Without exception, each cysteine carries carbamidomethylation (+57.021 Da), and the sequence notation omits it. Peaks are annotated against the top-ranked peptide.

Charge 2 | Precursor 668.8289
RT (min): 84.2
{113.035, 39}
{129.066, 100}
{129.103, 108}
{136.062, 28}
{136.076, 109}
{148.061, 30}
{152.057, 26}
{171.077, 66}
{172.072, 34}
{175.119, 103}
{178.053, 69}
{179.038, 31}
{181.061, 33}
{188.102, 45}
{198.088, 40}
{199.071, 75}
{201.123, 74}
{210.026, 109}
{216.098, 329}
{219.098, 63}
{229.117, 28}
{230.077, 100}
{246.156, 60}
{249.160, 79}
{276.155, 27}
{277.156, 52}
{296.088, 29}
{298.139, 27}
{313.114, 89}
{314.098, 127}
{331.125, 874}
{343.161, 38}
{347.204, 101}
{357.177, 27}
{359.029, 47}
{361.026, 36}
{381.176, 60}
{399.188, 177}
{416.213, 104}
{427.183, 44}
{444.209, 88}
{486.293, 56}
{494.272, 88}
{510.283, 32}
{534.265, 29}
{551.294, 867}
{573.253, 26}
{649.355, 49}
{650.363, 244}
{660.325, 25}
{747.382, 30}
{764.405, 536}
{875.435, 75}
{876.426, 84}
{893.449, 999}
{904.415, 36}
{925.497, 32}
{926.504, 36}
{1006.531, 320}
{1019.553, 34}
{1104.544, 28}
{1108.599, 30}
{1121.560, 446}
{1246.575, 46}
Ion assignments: {"y1 +R": 175.12, "y2 +A": 246.16, "y3 +T": 347.20, "y4 +F": 494.27, "y5 +G": 551.29, "y6 +V": 650.36, "y7 +N": 764.41, "y8 +E": 893.45, "y9 +I": 1006.53, "y10 +D": 1121.56, "b2 +TN": 216.10, "b3 +D": 331.13, "b4 +I": 444.21, "b5 +E": 573.25, "y5-NH3": 534.27, "y7-NH3": 747.38, "y8-H2O": 875.44, "y8-NH3": 876.43, "b2-H2O": 198.09, "b2-NH3": 199.07, "b3-H2O": 313.11, "b3-NH3": 314.10, "b4-NH3": 427.18, "a2": 188.10, "a4": 416.21, "int. DI-CO": 201.12, "int. DI": 229.12, "int. ND": 230.08, "int. NDI": 343.16, "int. IEN": 357.18}
Sequence: TNDIENVGFTAR
Assignment confidence: 99%
PTMs: none | Theoretical neutral mass: 1335.6419 Da | Error: +1.0 ppm | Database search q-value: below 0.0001 | From protein: Alanine--tRNA ligase (alaS, P67010) | Location: 72-83 | Neutral mass: 1335.643 Da | Order not shown by the fragments: T1-N2

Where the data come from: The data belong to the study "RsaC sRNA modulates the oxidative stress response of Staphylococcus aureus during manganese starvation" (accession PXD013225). Organism of origin: Staphylococcus aureus. The study examines how the atypical small RNA RsaC of Staphylococcus aureus controls the oxidative stress response, manganese import and nutritional immunity. Label-free proteomics compared cytoplasmic proteins of tested strains grown for 6 h in BHI or in manganese-depleted (chelex-treated) BHI with or without added MnCl2. Sample details: material: cytoplasmic proteins; method: label-free nanoLC-MS/MS. Proteolytic enzyme: trypsin.